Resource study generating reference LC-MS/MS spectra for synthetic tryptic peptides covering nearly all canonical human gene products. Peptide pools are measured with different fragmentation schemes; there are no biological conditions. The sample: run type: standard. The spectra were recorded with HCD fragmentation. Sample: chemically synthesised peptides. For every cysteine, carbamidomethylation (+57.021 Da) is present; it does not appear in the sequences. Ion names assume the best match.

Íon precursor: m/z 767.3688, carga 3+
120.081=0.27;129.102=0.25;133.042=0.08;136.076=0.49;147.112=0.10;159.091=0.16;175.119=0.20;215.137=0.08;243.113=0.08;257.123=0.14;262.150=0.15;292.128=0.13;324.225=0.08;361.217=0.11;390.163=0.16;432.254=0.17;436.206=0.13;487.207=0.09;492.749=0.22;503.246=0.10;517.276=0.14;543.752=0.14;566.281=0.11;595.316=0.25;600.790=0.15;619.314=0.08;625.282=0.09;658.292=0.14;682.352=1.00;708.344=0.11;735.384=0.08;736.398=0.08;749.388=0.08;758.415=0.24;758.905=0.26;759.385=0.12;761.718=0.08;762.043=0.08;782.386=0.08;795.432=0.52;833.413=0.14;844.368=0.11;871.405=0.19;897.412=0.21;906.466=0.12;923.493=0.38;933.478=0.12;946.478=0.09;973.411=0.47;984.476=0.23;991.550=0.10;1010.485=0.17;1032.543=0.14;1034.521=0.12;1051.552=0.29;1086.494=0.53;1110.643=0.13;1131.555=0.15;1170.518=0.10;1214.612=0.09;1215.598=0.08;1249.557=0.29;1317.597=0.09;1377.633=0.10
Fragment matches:
| m/z | ion |
|---|---|
| 175.119 | y1 |
| 262.150 | y2 |
| 361.217 | y3 |
| 432.254 | y4 |
| 595.316 | y5 |
| 682.352 | y6 |
| 795.432 | y7 |
| 923.493 | y8 |
| 1051.552 | y9 |
| 1214.612 | y10 |
| 658.292 | b5 |
| 844.368 | b6 |
| 973.411 | b7 |
| 487.207 | b7^2+ |
| 1086.494 | b8 |
| 543.752 | b8^2+ |
| 1249.557 | b9 |
| 625.282 | b9^2+ |
| 906.466 | y8-NH3 |
| 1034.521 | y9-NH3 |
| 517.276 | y9-H2O^2+ |
| 257.123 | int QQ |
| 292.128 | int YQ |
| 136.076 | Y immonium |
| 159.091 | W immonium |
Possible peptides:
1. GRWEEWELYQQISYAVSR - fairly high, 90%
Chemical formula: C105H150N28O31
Share of listed intensity explained: 55%
Stretches of unproven order: G1-E5